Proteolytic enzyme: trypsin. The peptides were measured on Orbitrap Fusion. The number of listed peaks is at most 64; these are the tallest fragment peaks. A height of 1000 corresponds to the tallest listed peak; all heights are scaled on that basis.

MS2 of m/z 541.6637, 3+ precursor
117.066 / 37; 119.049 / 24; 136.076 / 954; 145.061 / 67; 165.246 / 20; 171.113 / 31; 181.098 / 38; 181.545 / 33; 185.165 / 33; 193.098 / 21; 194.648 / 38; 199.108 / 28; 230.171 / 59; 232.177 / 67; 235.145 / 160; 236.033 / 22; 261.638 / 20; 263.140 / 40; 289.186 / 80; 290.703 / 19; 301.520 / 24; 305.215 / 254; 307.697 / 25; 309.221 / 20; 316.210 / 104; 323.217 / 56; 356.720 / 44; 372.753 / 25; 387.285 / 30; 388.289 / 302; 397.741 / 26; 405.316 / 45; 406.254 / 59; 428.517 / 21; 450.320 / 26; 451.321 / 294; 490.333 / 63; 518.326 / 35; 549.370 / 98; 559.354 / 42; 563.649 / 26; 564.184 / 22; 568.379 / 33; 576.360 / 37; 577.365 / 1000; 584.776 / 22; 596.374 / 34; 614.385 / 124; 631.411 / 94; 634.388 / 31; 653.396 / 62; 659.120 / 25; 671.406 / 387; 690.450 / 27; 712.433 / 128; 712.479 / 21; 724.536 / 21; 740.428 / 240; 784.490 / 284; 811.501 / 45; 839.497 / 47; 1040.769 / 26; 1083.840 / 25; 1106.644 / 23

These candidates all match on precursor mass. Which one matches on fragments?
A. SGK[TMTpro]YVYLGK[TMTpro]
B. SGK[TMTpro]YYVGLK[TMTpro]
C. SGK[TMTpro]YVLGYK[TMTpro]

C
Series b and y, matched ions: 7 for A, 5 for B and 10 for C.

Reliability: 99%
Fragment matches:
| m/z | ion |
|---|---|
| 577.37 | b(3) |
| 136.08 | imm Y |
| 671.41 | y(3) |
| 451.32 | y(1) |
| 784.49 | y(4) |
| 305.22 | intact tag |
| 740.43 | b(4) |
| 235.15 | int YV-CO |
| 712.43 | a(4) |
| 614.39 | y(2) |
| 549.37 | a(3) |
| 289.19 | b(3)++ |
| 145.06 | b(2) |
| 490.33 | int GK[TMTpro] |
| 653.40 | y(3)-H2O |
| 839.50 | b(5) |
| 811.50 | a(5) |
| 559.35 | b(3)-H2O |
| 263.14 | int YV |
| 117.07 | a(2) |
| 596.37 | y(2)-H2O |
| 171.11 | int LG |
| 307.70 | y(2)++ |